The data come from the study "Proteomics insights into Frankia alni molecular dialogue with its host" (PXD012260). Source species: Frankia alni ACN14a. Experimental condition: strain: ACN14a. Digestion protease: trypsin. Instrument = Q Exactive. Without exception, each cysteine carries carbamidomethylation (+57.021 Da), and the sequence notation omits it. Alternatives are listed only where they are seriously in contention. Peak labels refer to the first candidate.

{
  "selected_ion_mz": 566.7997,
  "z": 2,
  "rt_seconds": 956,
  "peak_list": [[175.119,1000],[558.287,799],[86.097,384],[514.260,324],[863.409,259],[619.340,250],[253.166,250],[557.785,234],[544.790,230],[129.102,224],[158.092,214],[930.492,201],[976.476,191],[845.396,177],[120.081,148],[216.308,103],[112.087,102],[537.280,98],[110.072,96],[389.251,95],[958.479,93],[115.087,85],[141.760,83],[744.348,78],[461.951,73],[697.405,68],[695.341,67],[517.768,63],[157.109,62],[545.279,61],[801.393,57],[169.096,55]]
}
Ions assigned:
m/z 86.097: immonium L/I
m/z 112.087: immonium R-NH3
m/z 157.109: y1-H2O
m/z 158.092: y1-NH3
m/z 175.119: y1
m/z 253.166: b2-NH3
m/z 389.251: y3
m/z 514.260: b4
m/z 558.287: prec-NH3++
m/z 619.340: y5
m/z 744.348: b6
m/z 845.396: b7
m/z 863.409: y7
m/z 930.492: a8
m/z 958.479: b8
Top candidate: LREDTETLR
Conf.: high
Modified residues: none
Elemental formula: C46H81N15O18
Theoretical neutral mass: 1131.5884 Da
Share of listed intensity explained: 69%
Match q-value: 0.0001
Organism: Frankia alni
Observed mass: 1131.585 Da
Order not shown by the fragments: L1-R2, E3-D4, T5-E6